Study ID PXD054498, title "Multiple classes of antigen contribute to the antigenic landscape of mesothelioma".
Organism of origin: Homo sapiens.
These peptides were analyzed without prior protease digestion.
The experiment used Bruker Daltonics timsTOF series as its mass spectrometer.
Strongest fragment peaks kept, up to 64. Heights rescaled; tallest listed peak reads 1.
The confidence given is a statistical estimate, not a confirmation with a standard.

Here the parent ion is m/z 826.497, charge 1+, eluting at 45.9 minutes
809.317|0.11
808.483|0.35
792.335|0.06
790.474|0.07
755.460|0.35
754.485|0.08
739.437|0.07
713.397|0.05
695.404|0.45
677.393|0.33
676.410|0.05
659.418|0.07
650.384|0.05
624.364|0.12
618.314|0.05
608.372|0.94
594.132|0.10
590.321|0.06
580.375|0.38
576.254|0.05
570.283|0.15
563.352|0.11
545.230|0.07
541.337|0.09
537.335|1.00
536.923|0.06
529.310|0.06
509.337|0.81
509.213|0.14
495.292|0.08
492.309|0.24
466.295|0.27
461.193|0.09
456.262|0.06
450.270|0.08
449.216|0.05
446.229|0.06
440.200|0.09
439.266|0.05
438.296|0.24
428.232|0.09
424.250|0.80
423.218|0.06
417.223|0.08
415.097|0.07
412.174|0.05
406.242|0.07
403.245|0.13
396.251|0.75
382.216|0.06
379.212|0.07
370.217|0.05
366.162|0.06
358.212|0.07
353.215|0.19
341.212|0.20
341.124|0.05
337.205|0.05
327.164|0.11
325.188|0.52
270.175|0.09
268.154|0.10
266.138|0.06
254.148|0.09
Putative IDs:
#1 APVGVLASL (very likely, 95%)
PTMs: none | Theoretical neutral mass: 825.4960 Da | Share of listed intensity explained: 66% | Backbone bonds with an ion: 6 of 8 | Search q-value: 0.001 | Observed mass: 825.490 Da
Labelled peaks:
809.317|0.11 [?]
808.483|0.35 [p-18]
792.335|0.06 [?]
790.474|0.07 [?]
755.460|0.35 [y8]
754.485|0.08 [?]
739.437|0.07 [?]
713.397|0.05 [?]
695.404|0.45 [b8]
677.393|0.33 [b8-18]
676.410|0.05 [?]
659.418|0.07 [?]
650.384|0.05 [?]
624.364|0.12 [?]
618.314|0.05 [?]
608.372|0.94 [b7]
594.132|0.10 [?]
590.321|0.06 [?]
580.375|0.38 [a7]
576.254|0.05 [?]
570.283|0.15 [?]
563.352|0.11 [?]
545.230|0.07 [?]
541.337|0.09 [?]
537.335|1.00 [b6]
536.923|0.06 [?]
529.310|0.06 [?]
509.337|0.81 [a6]
509.213|0.14 [?]
495.292|0.08 [?]
492.309|0.24 [?]
466.295|0.27 [PVGVL internal]
461.193|0.09 [?]
456.262|0.06 [?]
450.270|0.08 [?]
449.216|0.05 [?]
446.229|0.06 [?]
440.200|0.09 [?]
439.266|0.05 [?]
438.296|0.24 [?]
428.232|0.09 [?]
424.250|0.80 [b5]
423.218|0.06 [?]
417.223|0.08 [?]
415.097|0.07 [?]
412.174|0.05 [?]
406.242|0.07 [b5-18]
403.245|0.13 [?]
396.251|0.75 [a5]
382.216|0.06 [?]
379.212|0.07 [?]
370.217|0.05 [?]
366.162|0.06 [?]
358.212|0.07 [?]
353.215|0.19 [PVGV internal]
341.212|0.20 [GVLA internal]
341.124|0.05 [?]
337.205|0.05 [?]
327.164|0.11 [?]
325.188|0.52 [b4]
270.175|0.09 [GVL internal]
268.154|0.10 [?]
266.138|0.06 [?]
254.148|0.09 [PVG internal]